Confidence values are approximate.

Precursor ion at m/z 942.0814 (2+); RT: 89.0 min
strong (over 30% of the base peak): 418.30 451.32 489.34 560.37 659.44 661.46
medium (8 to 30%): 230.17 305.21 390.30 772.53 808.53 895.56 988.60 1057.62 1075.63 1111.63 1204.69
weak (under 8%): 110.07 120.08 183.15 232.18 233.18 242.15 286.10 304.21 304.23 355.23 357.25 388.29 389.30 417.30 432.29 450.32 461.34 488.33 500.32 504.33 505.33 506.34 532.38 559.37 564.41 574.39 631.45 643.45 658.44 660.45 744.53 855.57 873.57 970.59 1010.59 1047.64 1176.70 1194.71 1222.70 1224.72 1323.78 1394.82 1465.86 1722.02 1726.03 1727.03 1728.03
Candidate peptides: {"[+304.2071]-IAAVLTDSFPLK[+304.2071]": "99%"}
Mods: a TMTpro tag on the N-terminus and a TMTpro tag on K12
Elemental formula: C76[13C]14H149N15[15N]4O23
Explained intensity: 86%
Protein match: Alpha-tocopherol transfer protein (Ttpa, Q8BWP5)
Position in protein: 179-190
Organism: Mus musculus
Residues whose order the peaks leave open: none
Peaks accounted for:
- y3, 661.46
- b3, 560.37
- b1, 418.30
- b4, 659.44
- y1, 451.32
- b2, 489.34
- a1, 390.30
- b5, 772.53
- tag ion, 305.21
- b7, 988.60
- y5, 895.56
- y4, 808.53
- b8, 1075.63
- b9-H2O, 1204.69
- y7, 1111.63
- b8-H2O, 1057.62
- a4, 631.45
- b6, 873.57
- a9, 1194.71
- a3, 532.38
- y8, 1224.72
- y6, 1010.59
- y2, 564.41
- b9, 1222.70
- Imm-F, 120.08
- y11, 1465.86
- a8, 1047.64
- b7-H2O, 970.59
- int(AAV), 242.15
- a2, 461.34
- y9, 1323.78
- y3-H2O, 643.45
- y10, 1394.82
- a5, 744.53
- int(AAVL), 355.23
- b6-H2O, 855.57

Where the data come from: The material is from Mus musculus. The proteins underwent trypsin digestion. Data were collected with HCD fragmentation on Orbitrap Exploris 480.